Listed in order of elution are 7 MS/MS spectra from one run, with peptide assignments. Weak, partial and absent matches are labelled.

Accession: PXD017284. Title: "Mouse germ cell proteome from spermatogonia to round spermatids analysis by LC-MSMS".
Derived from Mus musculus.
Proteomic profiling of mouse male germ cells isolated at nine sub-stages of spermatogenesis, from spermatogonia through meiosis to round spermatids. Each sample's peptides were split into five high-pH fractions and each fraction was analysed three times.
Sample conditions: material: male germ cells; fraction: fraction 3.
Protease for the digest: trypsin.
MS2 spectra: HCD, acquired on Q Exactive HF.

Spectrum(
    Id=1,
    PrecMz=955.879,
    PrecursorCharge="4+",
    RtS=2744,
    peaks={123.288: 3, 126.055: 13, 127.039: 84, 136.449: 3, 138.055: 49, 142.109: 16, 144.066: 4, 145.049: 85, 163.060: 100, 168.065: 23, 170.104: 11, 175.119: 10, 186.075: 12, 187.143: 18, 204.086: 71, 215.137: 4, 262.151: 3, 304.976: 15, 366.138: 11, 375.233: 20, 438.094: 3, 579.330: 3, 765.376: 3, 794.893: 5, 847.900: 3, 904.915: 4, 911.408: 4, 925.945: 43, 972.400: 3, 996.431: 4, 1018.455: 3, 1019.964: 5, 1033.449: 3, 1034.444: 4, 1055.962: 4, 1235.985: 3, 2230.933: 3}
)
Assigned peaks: -
Sequence: no confident match

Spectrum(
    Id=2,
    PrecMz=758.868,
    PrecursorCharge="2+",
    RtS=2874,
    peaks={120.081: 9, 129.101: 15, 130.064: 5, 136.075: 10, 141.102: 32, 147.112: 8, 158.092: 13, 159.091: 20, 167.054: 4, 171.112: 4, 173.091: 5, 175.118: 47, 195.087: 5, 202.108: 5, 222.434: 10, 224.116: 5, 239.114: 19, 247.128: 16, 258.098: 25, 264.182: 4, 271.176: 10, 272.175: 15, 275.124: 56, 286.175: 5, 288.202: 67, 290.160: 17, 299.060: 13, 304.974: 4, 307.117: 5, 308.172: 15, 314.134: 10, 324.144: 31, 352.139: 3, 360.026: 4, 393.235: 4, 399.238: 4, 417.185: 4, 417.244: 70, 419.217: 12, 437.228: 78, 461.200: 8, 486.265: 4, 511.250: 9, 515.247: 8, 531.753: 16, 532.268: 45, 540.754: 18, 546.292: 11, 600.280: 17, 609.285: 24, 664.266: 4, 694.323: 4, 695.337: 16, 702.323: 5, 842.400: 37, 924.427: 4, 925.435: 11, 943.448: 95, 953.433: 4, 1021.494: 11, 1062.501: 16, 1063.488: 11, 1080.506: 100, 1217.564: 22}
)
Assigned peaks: -
Sequence: unknown

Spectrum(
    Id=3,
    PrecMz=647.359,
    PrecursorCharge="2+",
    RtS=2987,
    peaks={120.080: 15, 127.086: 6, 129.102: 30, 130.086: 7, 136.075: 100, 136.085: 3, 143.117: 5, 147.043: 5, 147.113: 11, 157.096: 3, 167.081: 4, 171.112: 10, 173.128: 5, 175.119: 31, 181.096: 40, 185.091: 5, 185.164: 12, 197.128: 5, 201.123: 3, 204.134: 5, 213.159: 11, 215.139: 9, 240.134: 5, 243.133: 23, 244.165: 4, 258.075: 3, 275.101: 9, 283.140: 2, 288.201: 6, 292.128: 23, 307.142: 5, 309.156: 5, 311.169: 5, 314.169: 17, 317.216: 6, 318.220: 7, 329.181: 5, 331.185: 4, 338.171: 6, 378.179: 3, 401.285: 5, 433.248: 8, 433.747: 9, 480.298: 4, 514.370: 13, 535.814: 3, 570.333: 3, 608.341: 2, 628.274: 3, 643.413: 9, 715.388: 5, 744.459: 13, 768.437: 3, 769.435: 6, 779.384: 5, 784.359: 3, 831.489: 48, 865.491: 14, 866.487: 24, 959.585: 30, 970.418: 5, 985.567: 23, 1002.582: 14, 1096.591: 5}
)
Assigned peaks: -
Sequence: none found

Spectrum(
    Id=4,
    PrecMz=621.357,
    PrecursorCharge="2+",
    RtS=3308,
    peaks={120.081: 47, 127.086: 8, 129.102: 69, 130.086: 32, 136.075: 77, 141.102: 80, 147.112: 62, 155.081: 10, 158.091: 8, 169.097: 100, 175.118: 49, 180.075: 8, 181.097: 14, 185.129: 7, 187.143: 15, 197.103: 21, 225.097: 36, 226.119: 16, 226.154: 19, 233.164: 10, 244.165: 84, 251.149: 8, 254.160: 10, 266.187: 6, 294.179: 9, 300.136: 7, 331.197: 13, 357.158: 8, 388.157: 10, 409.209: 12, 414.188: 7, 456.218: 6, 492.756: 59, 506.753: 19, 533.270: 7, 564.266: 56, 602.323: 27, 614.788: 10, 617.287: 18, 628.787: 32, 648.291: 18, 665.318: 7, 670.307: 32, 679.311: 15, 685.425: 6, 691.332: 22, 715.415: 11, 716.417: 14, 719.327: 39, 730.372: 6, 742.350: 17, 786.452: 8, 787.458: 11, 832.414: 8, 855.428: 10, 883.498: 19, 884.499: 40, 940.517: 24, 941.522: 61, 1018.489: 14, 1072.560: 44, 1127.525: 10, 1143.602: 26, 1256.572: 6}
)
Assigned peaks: -
Sequence: unidentified

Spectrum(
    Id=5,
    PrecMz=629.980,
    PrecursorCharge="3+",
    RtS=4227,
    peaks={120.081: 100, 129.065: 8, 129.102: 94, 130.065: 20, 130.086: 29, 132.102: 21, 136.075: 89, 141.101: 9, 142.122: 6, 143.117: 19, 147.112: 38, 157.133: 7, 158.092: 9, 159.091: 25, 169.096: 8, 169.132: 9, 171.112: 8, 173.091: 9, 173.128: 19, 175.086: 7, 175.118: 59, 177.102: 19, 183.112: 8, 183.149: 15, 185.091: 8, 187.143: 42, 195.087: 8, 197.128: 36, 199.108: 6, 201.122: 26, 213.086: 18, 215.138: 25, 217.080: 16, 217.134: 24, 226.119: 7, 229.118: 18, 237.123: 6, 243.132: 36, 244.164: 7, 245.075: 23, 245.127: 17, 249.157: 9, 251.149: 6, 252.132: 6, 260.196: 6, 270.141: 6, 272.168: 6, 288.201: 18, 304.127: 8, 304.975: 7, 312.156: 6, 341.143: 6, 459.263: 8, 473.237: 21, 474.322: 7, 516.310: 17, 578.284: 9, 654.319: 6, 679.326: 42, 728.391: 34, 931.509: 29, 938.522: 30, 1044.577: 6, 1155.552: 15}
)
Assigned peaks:
132.102	y(1)
245.127	b(5)++
1155.552	b(12)
578.284	b(12)++
243.132	y(2)-H2O
199.108	b(2)-NH3
120.081	imm. F
Sequence: KSMAASGNLGHTPFLDEL (confidence 55%)

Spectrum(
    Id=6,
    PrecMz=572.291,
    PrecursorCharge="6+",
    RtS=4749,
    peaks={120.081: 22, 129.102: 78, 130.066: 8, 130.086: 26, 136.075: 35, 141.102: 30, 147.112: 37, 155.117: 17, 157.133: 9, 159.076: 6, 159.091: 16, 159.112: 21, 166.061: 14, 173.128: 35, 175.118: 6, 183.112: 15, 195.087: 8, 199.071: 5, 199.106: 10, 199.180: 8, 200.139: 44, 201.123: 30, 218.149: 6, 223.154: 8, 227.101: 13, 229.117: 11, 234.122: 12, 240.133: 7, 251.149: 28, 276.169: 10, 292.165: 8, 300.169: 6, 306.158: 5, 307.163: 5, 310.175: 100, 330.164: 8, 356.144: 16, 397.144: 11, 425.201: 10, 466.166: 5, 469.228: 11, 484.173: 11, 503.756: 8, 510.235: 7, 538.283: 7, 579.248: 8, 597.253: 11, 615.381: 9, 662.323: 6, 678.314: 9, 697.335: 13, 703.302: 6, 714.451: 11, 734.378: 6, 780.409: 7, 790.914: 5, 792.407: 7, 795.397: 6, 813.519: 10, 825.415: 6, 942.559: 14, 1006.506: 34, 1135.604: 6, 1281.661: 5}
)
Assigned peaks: -
Sequence: unidentified

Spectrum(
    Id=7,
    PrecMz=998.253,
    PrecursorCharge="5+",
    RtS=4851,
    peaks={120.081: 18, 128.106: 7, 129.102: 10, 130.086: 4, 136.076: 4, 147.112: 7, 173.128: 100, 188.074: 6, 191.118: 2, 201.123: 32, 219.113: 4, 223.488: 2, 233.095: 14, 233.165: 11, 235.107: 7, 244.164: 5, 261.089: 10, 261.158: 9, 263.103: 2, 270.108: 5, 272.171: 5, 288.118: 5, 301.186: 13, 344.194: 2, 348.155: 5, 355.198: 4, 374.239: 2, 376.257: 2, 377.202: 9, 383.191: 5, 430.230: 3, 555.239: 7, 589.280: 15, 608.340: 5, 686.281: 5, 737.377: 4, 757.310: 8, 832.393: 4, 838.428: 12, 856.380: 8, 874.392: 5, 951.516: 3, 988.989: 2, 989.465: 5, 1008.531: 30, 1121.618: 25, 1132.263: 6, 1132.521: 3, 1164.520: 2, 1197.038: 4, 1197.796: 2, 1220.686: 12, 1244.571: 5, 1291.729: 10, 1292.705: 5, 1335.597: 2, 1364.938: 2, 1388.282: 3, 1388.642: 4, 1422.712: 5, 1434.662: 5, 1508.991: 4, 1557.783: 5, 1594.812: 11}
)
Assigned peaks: -
Sequence: unassigned